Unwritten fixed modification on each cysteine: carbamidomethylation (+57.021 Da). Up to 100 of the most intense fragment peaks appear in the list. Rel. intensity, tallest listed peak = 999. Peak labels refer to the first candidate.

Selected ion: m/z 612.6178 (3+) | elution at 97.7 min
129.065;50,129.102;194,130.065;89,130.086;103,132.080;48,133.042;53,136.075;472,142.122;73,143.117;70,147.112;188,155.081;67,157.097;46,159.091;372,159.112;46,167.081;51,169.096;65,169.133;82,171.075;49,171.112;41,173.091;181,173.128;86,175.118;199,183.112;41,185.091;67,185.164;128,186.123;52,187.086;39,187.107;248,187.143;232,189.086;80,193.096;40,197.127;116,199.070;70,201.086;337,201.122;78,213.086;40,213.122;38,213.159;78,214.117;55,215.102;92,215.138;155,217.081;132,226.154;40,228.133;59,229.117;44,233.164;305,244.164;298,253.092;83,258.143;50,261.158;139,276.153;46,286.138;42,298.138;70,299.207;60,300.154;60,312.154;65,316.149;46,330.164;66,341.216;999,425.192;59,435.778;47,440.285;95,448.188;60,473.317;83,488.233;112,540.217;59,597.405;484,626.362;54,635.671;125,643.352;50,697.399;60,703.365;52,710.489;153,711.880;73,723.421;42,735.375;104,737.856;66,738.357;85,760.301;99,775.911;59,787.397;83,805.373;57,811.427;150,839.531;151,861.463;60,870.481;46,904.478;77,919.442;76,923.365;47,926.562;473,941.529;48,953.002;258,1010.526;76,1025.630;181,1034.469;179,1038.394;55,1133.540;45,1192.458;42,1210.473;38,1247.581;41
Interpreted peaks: 129.102 is y1-18 | 130.086 is y1-17 | 136.075 is imm(Y) | 147.112 is y1 | 159.091 is imm(W) | 171.112 is y3^2+ | 226.154 is y2-18 | 244.164 is y2 | 341.216 is y3 | 425.192 is b3 | 440.285 is y4 | 540.217 is b4 | 626.362 is y5 | 697.399 is y6 | 760.301 is b6 | 923.365 is b7 | 1038.394 is b8 | 1192.458 is b10-18 | 1210.473 is b10
Proposed sequence: TWHDYGYDTAWVPPK
Confidence in the match: 99%
From protein: Grass carp reovirus (GCRV)-induced gene 2i (A0A671XFE0); Protein positions: 224-238; Observed mass: 1834.832 Da; Order taken from the database: T1-H3, Y5-G6
Further peaks fit a co-eluting peptide: AEVSELPVIIR [z=2] - 175.118 is y1 | 201.086 is b2 | 300.154 is b3 | 597.405 is y5 | 710.489 is y6 | 839.531 is y7 | 926.562 is y8 | 1025.630 is y9

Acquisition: Sample from Sparus aurata. Sample details: material: skin mucus; treatment: hypoxia. Digested with trypsin. Spectrometer: Q Exactive.